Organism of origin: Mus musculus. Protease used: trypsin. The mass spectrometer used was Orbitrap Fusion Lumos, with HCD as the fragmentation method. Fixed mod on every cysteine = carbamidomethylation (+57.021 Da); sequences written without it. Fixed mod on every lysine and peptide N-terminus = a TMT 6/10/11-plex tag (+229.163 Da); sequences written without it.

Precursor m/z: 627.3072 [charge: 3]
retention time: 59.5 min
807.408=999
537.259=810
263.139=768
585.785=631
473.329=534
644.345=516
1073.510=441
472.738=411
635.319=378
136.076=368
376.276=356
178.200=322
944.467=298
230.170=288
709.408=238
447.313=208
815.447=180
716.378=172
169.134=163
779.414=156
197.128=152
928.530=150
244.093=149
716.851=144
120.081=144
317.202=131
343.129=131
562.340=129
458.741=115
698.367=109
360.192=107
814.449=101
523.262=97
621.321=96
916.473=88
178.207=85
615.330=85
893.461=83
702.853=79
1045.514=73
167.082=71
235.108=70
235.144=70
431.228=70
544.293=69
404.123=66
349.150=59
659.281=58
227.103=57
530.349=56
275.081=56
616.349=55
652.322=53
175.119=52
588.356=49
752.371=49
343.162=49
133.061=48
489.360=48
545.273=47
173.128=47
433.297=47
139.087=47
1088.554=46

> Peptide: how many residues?
Length: 14 residues.

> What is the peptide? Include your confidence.
SPTEYHEPVYANPF
Confidence in the match: 99%

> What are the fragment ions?
120.081 (immonium F) | 136.076 (immonium Y) | 169.134 (internal PV-CO) | 197.128 (internal PV) | 227.103 (internal EP) | 230.170 (cleaved tag) | 235.108 (internal YA) | 263.139 (y2) | 317.202 (b1) | 349.150 (internal YAN) | 360.192 (internal PVY) | 431.228 (internal PVYA) | 472.738 (b6^2) | 537.259 (b7^2) | 545.273 (internal PVYAN) | 585.785 (b8^2) | 616.349 (a4) | 635.319 (b9^2) | 644.345 (b4) | 716.851 (b10^2) | 752.371 (b11^2) | 779.414 (a5) | 807.408 (b5) | 916.473 (a6) | 944.467 (b6) | 1045.514 (a7) | 1073.510 (b7)

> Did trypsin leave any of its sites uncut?
No, none.

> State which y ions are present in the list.
y2.